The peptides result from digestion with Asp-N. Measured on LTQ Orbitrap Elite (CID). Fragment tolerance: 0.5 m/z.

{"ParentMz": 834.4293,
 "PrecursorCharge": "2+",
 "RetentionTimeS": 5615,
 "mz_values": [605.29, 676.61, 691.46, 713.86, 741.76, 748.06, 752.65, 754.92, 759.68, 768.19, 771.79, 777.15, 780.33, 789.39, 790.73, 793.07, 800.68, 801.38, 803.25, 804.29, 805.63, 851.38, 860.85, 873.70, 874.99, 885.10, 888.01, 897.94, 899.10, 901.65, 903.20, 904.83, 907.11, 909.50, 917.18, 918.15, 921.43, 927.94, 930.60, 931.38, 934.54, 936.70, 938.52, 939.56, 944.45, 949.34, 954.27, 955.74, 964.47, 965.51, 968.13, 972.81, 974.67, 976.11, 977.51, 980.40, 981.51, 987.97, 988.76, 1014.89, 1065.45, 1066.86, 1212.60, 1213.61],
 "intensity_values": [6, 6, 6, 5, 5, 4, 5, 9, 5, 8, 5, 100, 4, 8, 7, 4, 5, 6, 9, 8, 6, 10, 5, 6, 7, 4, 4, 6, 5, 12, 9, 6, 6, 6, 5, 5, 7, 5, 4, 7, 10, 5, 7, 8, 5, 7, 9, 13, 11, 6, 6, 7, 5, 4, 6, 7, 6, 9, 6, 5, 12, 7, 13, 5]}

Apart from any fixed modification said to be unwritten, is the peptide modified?
Reportable modification: yes; carbamidomethylation on C8.

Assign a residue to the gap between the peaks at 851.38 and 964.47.
A residue mass of 113.08, that of leucine or isoleucine (L/I), matches the observed gap of 113.09.

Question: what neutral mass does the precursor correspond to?
By the relation M = (m/z − 1.00728) × 2, M is 1666.844 Da.

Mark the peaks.
- y7, 691.46
- y14^2, 777.15
- a7, 789.39
- y8, 851.38
- y9, 964.47
- y9+i, 965.51
- b8, 977.51
- y10, 1065.45
- y11, 1212.60
- y11+i, 1213.61

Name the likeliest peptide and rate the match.
DALRFTLC(cam)SLTTGGR
Posterior probability: 99%

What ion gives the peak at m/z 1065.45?
That's y10 at m/z 1065.45, in other words the last 10 residues (TLCSLTTGGR), charge 1+.

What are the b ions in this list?
b8.